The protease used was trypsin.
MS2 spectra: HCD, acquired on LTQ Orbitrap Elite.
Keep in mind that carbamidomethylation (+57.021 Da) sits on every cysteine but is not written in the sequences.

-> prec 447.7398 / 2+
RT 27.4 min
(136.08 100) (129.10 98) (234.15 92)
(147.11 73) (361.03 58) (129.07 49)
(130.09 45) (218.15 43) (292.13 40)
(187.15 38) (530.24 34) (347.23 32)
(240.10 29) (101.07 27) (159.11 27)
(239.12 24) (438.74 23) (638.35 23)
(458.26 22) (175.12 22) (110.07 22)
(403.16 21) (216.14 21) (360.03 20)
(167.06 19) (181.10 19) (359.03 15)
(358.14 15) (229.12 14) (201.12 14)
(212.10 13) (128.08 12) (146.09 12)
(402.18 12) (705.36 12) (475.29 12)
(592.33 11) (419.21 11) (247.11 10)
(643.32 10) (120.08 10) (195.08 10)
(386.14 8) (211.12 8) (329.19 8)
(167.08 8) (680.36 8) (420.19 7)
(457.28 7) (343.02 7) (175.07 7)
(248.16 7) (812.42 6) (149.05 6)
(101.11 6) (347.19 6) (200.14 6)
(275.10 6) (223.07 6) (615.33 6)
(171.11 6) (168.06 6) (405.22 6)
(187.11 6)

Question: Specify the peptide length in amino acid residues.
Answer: Residue count: 7.

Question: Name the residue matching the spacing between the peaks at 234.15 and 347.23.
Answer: For a gap of 113.08, the match is leucine or isoleucine (L/I), with residue mass 113.08.

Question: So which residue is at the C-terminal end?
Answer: Lysine, K.

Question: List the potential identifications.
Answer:
* QQYQISK: high

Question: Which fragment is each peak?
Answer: 101.07 [a1]; 101.11 [immonium K]; 129.10 [y1-18]; 130.09 [y1-17]; 136.08 [immonium Y]; 147.11 [y1]; 201.12 [int(IS)]; 216.14 [y2-18]; 234.15 [y2]; 239.12 [b2-18]; 240.10 [b2-17]; 292.13 [int(QY)]; 329.19 [int(QIS)]; 347.23 [y3]; 402.18 [b3-18]; 403.16 [b3-17]; 405.22 [int(YQI)]; 420.19 [b3]; 438.74 [precursor-18^2]; 457.28 [y4-18]; 458.26 [y4-17]; 475.29 [y4]; 530.24 [b4-18]; 638.35 [y5]; 643.32 [b5-18]

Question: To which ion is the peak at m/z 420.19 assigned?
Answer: The peak at m/z 420.19 comes from b3, that is, the first 3 residues (QQY), charge 1+.

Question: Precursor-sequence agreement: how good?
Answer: The m/z calculates to 447.7376, so the error is +4.9 ppm.